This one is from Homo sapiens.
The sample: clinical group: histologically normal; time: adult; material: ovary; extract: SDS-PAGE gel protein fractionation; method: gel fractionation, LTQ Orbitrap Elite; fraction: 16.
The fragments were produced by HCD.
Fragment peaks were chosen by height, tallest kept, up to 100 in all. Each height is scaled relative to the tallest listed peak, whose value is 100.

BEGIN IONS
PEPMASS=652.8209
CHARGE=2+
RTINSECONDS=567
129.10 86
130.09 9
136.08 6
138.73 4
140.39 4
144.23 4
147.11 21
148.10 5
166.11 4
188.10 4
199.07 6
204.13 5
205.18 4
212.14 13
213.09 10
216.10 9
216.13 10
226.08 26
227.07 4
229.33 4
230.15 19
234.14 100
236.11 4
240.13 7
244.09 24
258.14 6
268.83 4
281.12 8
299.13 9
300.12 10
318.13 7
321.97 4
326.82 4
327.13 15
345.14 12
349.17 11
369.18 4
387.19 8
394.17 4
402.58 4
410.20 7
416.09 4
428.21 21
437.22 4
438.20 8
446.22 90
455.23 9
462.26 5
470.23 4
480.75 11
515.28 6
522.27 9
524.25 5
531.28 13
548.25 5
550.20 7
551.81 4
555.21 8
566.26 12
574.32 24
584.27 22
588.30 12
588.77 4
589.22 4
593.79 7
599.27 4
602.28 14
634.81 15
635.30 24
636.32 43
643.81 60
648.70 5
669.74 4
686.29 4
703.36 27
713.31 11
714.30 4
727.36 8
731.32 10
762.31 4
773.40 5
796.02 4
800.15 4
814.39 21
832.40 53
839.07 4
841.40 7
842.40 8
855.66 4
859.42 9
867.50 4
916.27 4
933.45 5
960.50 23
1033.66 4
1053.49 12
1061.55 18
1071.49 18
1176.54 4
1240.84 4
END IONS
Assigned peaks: y(1) +K 147.11, y(2) +S 234.14, y(3) +D 349.17, y(4) +P 446.22, y(5) +K 574.32, y(6) +E 703.36, y(7) +E 832.40, y(8) +K 960.50, y(8)²⁺ 480.75, y(9) +T 1061.55, y(9)²⁺ 531.28, y(10)²⁺ +N 588.30, b(2) +EN 244.09, b(3) +T 345.14, b(5) +KE 602.28, b(6) +E 731.32, b(7) +K 859.42, b(9) +PD 1071.49, y(1)-H2O 129.10, y(1)-NH3 130.09, y(2)-H2O 216.13, y(4)-H2O 428.21, y(7)-H2O 814.39, y(9)-H2O²⁺ 522.27, b(2)-H2O 226.08, b(2)-NH3 227.07, b(3)-H2O 327.13, b(4)-H2O 455.23, b(5)-H2O 584.27, b(6)-H2O 713.31, b(7)-H2O 841.40, b(8)-NH3²⁺ 470.23, b(9)-H2O 1053.49, a(2) 216.10, precursor-H2O²⁺ 643.81, TK-H2O internal 212.14, PD internal 213.09, TK internal 230.15, KE-H2O internal 240.13, KE internal 258.14, PDS internal 300.12, KEE-H2O internal 369.18, KEE internal 387.19, KEEK internal 515.28
Likeliest peptide: ENTKEEKPDSK
Probability correct: 99%
Modifications: none
Monoisotopic mass: 1303.6256 Da
Precursor mass error: +1.3 ppm
Order not shown by the fragments: none